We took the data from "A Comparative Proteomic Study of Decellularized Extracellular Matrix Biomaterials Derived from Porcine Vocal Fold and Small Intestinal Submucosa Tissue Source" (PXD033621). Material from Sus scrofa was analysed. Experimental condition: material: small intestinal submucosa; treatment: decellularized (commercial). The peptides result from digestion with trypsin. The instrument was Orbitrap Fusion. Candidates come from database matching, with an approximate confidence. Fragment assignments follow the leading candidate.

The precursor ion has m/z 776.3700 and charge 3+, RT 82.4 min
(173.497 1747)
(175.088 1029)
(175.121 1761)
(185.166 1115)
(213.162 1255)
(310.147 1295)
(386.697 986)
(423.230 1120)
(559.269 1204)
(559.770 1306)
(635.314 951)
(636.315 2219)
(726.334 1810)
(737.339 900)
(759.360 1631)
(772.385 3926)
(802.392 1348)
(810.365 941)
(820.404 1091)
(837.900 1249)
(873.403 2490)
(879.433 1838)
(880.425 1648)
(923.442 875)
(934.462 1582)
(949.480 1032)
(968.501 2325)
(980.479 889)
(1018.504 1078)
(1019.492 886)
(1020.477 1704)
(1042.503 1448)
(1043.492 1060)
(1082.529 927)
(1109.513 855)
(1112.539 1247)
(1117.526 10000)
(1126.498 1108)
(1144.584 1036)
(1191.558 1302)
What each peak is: 1117.526 y8; 873.403 y6; 636.315 b6; 726.334 y5; 175.121 y1; 1020.477 y7; 802.392 b8-H2O; 559.770 y8^2+ 13C; 310.147 b6-NH3^2+; 837.900 y14-NH3^2+; 559.269 y8^2+; 820.404 b8; 1043.492 y18^2+
Rank 1: IQHADAPSFATAPFFYM[+31.9898]PQR (possible, 40%)
Observed mass: 2326.088 Da